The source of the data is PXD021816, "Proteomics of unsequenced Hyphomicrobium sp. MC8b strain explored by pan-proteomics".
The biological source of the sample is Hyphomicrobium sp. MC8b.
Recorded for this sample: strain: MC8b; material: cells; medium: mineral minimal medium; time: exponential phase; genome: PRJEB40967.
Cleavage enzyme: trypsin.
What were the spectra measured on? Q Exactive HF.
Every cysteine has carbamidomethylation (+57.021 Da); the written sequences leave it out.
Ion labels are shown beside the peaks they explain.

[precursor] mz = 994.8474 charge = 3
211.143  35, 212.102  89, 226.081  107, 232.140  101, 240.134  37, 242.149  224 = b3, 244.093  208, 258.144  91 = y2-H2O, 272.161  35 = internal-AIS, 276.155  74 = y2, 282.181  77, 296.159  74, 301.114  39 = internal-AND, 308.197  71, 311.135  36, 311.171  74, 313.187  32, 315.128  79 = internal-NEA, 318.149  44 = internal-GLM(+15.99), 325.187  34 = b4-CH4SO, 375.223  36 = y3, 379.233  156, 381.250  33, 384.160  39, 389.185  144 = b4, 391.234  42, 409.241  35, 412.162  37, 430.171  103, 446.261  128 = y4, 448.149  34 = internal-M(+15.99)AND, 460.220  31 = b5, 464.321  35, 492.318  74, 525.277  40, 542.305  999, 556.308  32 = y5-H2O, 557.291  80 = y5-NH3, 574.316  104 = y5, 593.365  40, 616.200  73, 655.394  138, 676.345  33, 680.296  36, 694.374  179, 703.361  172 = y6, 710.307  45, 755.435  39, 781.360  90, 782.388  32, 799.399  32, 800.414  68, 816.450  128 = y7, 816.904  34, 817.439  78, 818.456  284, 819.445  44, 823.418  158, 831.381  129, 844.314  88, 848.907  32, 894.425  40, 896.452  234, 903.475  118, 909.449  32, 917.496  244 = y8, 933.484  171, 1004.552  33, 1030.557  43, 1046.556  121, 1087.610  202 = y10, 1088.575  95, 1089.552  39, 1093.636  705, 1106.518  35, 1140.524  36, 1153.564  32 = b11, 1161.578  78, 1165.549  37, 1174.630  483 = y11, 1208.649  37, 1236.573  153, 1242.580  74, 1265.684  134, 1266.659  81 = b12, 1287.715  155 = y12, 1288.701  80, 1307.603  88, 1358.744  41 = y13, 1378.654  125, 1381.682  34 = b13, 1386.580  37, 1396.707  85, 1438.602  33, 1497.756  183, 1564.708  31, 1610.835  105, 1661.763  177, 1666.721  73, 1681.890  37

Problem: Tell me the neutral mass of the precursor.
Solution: 2981.520 Da = 3 × (m/z − 1.00728).

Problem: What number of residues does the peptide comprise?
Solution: Length: 28 residues.

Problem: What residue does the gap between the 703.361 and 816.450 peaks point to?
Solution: Subtraction gives 113.089, which matches the residue mass of leucine or isoleucine (L/I) (113.084).

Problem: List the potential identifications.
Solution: AGLM(+15.99)ANDLITHLDNEAISGLTLEQAVEK
Conf.: 90%

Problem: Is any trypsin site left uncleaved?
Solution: None.

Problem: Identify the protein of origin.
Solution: C-terminal processing peptidase-3. Serine peptidase. MEROPS family S41A (SAMN04488557_3628, A0A1I7NU60, Hyphomicrobium facile), residues 130 to 157 (shared; other genes: 1).